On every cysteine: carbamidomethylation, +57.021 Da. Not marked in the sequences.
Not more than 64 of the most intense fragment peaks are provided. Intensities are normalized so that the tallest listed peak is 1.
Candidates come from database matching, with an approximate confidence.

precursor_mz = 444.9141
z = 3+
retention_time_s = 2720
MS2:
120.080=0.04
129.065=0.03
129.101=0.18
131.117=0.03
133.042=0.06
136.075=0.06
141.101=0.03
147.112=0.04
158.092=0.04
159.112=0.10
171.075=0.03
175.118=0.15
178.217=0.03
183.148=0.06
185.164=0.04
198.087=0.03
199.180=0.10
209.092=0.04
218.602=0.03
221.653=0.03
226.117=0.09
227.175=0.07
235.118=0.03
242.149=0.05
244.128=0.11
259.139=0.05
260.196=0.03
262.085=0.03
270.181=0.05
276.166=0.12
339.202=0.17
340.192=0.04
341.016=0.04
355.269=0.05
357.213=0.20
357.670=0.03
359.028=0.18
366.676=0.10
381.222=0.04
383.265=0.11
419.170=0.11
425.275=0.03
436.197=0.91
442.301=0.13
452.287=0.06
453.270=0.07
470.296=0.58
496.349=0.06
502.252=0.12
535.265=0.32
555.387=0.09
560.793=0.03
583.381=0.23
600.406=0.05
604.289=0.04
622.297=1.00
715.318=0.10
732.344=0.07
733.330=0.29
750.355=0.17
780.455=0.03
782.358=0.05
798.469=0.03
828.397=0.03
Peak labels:
mz,ion
175.118,y1+
276.166,y2+
436.197,y3+
218.602,y3++
535.265,y4+
622.297,y5+
750.355,y6+
244.128,b2+
357.213,b3+
470.296,b4+
583.381,b5+
798.469,b7+
158.092,y1-NH3+
259.139,y2-NH3+
419.170,y3-NH3+
604.289,y5-H2O+
732.344,y6-H2O+
733.330,y6-NH3+
366.676,y6-H2O++
226.117,b2-H2O+
339.202,b3-H2O+
452.287,b4-H2O+
453.270,b4-NH3+
780.455,b7-H2O+
442.301,a4+
555.387,a5+
199.180,internal-LI-CO
227.175,internal-LI
242.149,internal-LQ
262.085,internal-CT
355.269,internal-KLI
133.042,imm(C(cam))
Hits:
1) DKLILQSVCTR (near certain)
PTMs: only the fixed ones
Elemental formula: C56H101N17O18S
Monoisotopic mass: 1331.7231 Da
Precursor error: -2.0 ppm
Share of listed intensity explained: 76%
Cleavages seen: 9 of 10
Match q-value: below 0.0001
Source protein: Integrin beta-8 (ITGB8, P26012)
Protein positions: 730-740
Order not fixed by the main ion series: D1-K2

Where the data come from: In terms of species, the sample is from Homo sapiens. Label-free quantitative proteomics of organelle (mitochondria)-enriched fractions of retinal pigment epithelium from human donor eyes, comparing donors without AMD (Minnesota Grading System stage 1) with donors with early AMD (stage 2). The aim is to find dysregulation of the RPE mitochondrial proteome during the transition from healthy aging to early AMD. The sample: material: retinal pigment epithelium, organelle-enriched fraction; clinical group: no AMD (Minnesota Grading System stage 1). Peptides were produced with trypsin as the protease. Spectrometer: Orbitrap Fusion Lumos.